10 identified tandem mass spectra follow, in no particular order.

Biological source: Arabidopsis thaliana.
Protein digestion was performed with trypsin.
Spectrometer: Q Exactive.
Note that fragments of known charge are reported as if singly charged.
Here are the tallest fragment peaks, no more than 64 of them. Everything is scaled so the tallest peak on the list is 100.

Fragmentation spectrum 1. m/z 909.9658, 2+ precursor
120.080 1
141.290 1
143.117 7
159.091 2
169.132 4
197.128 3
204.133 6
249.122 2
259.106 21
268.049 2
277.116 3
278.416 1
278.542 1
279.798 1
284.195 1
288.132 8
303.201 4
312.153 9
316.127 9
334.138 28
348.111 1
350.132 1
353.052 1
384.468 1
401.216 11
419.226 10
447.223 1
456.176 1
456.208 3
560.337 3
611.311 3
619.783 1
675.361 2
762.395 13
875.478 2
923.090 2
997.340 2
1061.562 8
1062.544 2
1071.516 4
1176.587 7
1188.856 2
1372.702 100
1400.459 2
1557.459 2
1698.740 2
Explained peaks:
- 204.13: y2 +GK
- 303.20: y3 +V
- 560.34: y6 +TGV
- 675.36: y7 +D
- 762.40: y8 +S
- 875.48: y9 +L
- 1061.56: y10 +W
- 1176.59: y11 +D
- 1372.70: y13 +PV
- 277.12: b2 +EF
- 334.14: b3 +G
- 447.22: b4 +I
- 259.11: b2-H2O
- 316.13: b3-H2O
- 249.12: a2
- 419.23: a4
- 169.13: PV-CO internal
- 197.13: PV internal
- 312.15: PVD internal
- 611.31: PVDWL internal
- 120.08: immonium F
- 159.09: immonium W
Assignment: EFGIPVDWLSDTGVVGK [99%]

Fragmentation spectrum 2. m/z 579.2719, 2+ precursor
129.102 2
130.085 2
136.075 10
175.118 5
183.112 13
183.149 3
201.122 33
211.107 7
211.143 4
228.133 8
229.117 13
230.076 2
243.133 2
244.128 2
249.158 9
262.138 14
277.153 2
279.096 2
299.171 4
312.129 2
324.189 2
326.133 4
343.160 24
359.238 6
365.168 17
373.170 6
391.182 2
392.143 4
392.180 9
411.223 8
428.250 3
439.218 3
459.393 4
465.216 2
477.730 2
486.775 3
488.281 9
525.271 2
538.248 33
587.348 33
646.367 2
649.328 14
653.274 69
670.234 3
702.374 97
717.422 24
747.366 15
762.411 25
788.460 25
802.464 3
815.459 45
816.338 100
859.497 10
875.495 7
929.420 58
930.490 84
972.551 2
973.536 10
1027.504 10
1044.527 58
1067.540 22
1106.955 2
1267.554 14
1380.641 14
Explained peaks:
- 262.14: y2 +DK
- 391.18: y3 +E
- 538.25: y4 +F
- 653.27: y5 +D
- 816.34: y6 +Y
- 929.42: y7 +L
- 465.22: y7 2+
- 229.12: b2 +EV
- 129.10: y1-H2O
- 130.09: y1-NH3
- 244.13: y2-H2O
- 373.17: y3-H2O
- 211.11: b2-H2O
- 324.19: b3-H2O
- 201.12: a2
- 392.14: DFE internal
- 392.18: LYD internal
- 136.08: immonium Y
Assignment: EVLYDFEDK [99%]

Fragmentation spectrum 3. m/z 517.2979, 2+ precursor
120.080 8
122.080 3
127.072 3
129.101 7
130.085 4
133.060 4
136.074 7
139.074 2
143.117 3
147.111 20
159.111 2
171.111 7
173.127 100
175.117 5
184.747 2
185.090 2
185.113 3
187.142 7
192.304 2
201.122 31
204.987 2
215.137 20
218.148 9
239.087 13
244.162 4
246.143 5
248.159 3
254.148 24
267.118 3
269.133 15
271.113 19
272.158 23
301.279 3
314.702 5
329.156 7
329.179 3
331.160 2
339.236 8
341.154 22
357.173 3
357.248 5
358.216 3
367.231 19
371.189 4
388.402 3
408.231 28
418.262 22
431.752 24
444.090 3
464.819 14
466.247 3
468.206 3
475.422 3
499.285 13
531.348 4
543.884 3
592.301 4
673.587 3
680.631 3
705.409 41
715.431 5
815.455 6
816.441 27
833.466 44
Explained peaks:
- 147.11: y1 +K
- 218.15: y2 +A
- 418.26: y4 +SI
- 531.35: y5 +L
- 705.41: y7 +SS
- 833.47: y8 +Q
- 201.12: b2 +SL
- 329.18: b3 +Q
- 816.44: b8
- 129.10: y1-H2O
- 130.09: y1-NH3
- 815.46: y8-H2O
- 408.23: y8-H2O 2+
- 173.13: a2
- 254.15: SIA-H2O internal
- 272.16: SIA internal
Assignment: SLQSSLSIAK [99%]

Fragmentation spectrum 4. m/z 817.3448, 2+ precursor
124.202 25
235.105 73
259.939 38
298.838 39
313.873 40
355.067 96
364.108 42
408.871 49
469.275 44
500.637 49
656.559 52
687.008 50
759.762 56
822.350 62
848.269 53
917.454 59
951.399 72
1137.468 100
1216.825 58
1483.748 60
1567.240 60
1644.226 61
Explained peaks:
- 822.35: y7
- 951.40: y8 +E
- 1137.47: y9 +W
- 235.11: b2 +FS
Assignment: FSFDWENTEDTSR [90%]

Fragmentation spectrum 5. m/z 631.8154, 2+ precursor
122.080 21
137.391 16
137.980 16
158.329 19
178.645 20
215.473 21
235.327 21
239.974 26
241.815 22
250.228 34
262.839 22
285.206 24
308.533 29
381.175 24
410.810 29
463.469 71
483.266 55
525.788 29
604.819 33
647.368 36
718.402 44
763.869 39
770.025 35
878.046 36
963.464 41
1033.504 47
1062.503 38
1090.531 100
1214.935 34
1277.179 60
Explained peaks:
- 647.37: y6
- 718.40: y7 +A
- 1033.50: y10 +GEE
- 1090.53: y11 +G
Assignment: TAGGEEAVSNVTK [90%]

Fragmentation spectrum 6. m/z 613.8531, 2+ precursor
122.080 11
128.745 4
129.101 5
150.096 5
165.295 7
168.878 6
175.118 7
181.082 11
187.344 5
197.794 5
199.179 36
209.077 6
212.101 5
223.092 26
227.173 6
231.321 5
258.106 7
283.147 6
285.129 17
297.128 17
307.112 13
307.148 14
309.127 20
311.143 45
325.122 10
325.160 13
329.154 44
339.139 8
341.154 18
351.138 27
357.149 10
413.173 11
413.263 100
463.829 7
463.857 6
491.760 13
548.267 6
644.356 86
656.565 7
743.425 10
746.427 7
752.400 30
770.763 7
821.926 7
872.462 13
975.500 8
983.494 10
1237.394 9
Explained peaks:
- 644.36: y6
- 743.43: y7 +V
- 872.46: y8 +E
- 227.17: b2 +LI
- 129.10: y1-H2O
- 983.49: y9-NH3
- 491.76: y9-H2O 2+
- 199.18: a2
Assignment: LIQEVPEGLTK [90%]

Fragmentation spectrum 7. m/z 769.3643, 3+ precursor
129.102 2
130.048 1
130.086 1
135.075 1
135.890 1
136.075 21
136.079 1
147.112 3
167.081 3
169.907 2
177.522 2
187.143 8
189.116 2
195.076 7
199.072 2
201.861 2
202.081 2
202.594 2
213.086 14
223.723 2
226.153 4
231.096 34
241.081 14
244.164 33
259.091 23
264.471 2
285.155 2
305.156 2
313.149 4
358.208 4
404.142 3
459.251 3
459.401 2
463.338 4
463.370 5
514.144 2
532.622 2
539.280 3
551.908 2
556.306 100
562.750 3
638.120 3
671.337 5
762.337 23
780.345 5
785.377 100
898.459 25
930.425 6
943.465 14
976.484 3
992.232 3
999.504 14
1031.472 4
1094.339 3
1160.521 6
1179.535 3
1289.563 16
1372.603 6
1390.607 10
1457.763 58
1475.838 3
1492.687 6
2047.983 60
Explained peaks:
- 147.11: y1 +K
- 244.16: y2 +P
- 358.21: y3 +N
- 459.25: y4 +T
- 556.31: y5 +P
- 671.34: y6 +D
- 785.38: y7 +N
- 898.46: y8 +I
- 999.50: y9 +T
- 2047.98: y18
- 259.09: b2 +EE
- 780.35: b6
- 129.10: y1-H2O
- 130.09: y1-NH3
- 226.15: y2-H2O
- 539.28: y5-NH3
- 241.08: b2-H2O
- 404.14: b3-H2O
- 762.34: b6-H2O
- 930.43: b8-H2O
- 1031.47: b9-H2O
- 1160.52: b10-H2O
- 1289.56: b11-H2O
- 1390.61: b12-H2O
- 231.10: a2
- 213.09: DP internal
- 313.15: PTN internal
- 136.08: immonium Y
Assignment: EEYTTRPATEETINDPTNPK [99%]

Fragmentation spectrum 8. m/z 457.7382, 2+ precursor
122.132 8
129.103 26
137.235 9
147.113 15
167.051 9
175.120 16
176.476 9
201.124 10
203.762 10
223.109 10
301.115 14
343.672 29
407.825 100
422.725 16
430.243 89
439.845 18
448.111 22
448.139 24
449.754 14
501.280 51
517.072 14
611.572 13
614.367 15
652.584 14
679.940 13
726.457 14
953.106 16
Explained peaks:
- 175.12: y1 +R
- 430.24: y4 +PTG
- 501.28: y5 +A
- 614.37: y6 +I
- 301.12: b4
Assignment: AGGDIAPTGR [90%]

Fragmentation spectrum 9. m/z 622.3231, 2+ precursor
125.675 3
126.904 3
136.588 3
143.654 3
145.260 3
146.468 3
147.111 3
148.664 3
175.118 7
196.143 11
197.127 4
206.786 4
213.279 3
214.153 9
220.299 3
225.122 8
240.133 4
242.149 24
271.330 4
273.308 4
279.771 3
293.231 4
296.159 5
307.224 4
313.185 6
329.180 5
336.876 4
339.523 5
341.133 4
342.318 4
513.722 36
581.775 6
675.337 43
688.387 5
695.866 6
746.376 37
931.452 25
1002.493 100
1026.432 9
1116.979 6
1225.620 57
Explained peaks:
- 175.12: y1 +R
- 675.34: y7
- 746.38: y8 +A
- 931.45: y10 +GQ
- 1002.49: y11 +A
- 242.15: b2 +QL
- 313.19: b3 +A
- 225.12: b2-NH3
- 296.16: b3-NH3
- 214.15: a2
- 329.18: ASAV internal
Assignment: QLAGQAGASAVDR [90%]

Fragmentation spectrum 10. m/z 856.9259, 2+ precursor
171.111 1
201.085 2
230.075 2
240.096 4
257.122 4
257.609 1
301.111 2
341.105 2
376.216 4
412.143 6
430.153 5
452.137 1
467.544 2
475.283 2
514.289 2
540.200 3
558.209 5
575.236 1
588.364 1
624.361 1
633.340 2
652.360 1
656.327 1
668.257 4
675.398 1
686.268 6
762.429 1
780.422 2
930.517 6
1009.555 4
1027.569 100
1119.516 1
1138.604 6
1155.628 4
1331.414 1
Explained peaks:
- 376.22: y4
- 475.28: y5 +V
- 588.36: y6 +L
- 675.40: y7 +S
- 762.43: y8 +S
- 930.52: y10 +PA
- 1027.57: y11 +P
- 514.29: y11 2+
- 1155.63: y12 +Q
- 230.08: b3 +GGD
- 301.11: b4 +A
- 430.15: b5 +E
- 558.21: b6 +Q
- 686.27: b7 +Q
- 1009.56: y11-H2O
- 1138.60: y12-NH3
- 633.34: y13-H2O 2+
- 412.14: b5-H2O
- 540.20: b6-H2O
- 668.26: b7-H2O
- 201.09: AE internal
- 257.12: QQ internal
Assignment: GGDAEQQPPASSLVGATK [99%]